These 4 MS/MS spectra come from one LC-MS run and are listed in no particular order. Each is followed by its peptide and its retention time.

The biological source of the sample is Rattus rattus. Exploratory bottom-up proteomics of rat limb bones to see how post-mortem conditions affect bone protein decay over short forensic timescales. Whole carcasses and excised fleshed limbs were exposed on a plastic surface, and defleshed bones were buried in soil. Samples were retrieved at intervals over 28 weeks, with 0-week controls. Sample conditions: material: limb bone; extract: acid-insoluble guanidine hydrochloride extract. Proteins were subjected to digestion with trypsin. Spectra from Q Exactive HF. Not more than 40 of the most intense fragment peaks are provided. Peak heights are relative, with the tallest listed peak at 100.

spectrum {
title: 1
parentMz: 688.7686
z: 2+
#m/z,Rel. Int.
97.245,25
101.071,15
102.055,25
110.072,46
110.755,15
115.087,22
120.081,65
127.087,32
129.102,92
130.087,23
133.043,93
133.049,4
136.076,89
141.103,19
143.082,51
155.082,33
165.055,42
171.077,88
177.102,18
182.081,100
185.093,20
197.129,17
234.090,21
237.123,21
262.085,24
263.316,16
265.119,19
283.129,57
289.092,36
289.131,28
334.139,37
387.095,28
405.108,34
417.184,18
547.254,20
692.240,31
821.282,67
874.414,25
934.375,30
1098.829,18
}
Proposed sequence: KC[Carbamidomethyl]QC[Carbamidomethyl]DELC[Carbamidomethyl]TY, very high, 99%
Peak identities:
- y1, 182.081
- imm(C(cam)), 133.043
- imm(Y), 136.076
- b6, 821.282
- y2, 283.129
- internal C[Carbamidomethyl]DE, 405.108
- b5, 692.240
- b7, 934.375
- b2, 289.131
- internal C[Carbamidomethyl]DE-H2O, 387.095
- imm(E), 102.055
- y2-H2O, 265.119
- b3, 417.184
- imm(Q), 101.071
Elution time: 27.3 minutes

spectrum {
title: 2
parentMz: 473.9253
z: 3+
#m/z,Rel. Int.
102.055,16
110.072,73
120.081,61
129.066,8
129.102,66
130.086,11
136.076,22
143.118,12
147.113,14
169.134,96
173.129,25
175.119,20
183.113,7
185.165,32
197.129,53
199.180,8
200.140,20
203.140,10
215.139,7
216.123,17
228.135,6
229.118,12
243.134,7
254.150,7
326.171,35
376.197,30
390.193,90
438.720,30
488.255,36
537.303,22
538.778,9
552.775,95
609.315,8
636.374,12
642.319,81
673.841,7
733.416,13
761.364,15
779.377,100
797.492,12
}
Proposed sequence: RLEAGDHPVELLA, very high, 99%
Peak identities:
- b7, 779.377
- internal PV-CO, 169.134
- b10++, 552.775
- b7++, 390.193
- b6, 642.319
- imm(H), 110.072
- internal PV, 197.129
- b9++, 488.255
- internal PVE, 326.171
- b8++, 438.720
- imm(E), 102.055
- b7-H2O, 761.364
- internal VE, 229.118
- y2, 203.140
- internal AG, 129.066
- b11++, 609.315
- internal LE-CO, 215.139
- internal LE, 243.134
Elution time: 39.1 minutes

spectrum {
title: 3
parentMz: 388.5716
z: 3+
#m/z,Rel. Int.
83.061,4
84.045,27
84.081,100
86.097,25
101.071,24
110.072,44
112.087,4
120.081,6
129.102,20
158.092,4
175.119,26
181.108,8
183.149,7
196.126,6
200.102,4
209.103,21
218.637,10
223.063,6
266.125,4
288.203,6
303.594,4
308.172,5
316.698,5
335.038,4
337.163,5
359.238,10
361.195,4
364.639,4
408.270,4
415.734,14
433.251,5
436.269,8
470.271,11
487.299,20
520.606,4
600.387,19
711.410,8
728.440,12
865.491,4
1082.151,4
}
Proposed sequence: KVAHQLQALR, very high, 99%
Peak identities:
- imm(K-NH3), 84.081
- imm(H), 110.072
- imm(Q-NH3), 84.045
- y1, 175.119
- imm(L/I), 86.097
- imm(Q), 101.071
- internal AH, 209.103
- y4, 487.299
- y5, 600.387
- y6, 728.440
- y4-NH3, 470.271
- y3, 359.238
- b4++, 218.637
- internal AH-CO, 181.108
- y6-NH3, 711.410
- b4, 436.269
- y2, 288.203
- internal AHQ, 337.163
- y7++, 433.251
- internal VAH, 308.172
- y7, 865.491
- a4, 408.270
- y1-NH3, 158.092
- internal HQ, 266.125
- internal QA, 200.102
- imm(R-NH3), 112.087
Elution time: 15.8 minutes

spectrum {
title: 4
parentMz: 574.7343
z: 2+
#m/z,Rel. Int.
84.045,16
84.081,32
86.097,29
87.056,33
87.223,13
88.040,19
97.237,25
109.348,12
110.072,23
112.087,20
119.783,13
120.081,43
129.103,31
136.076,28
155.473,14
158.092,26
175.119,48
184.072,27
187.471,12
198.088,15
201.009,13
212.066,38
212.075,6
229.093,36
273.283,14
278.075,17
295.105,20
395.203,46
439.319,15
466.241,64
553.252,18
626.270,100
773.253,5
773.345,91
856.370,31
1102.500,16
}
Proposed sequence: NNM[Oxidation]FC[Carbamidomethyl]AGYR, very high, 99%
Peak identities:
- y5, 626.270
- y6, 773.345
- y4, 466.241
- y1, 175.119
- y3, 395.203
- imm(F), 120.081
- b2-NH3, 212.066
- b2, 229.093
- a1, 87.056
- imm(Y), 136.076
- y1-NH3, 158.092
- imm(R-NH3), 112.087
Elution time: 24.6 minutes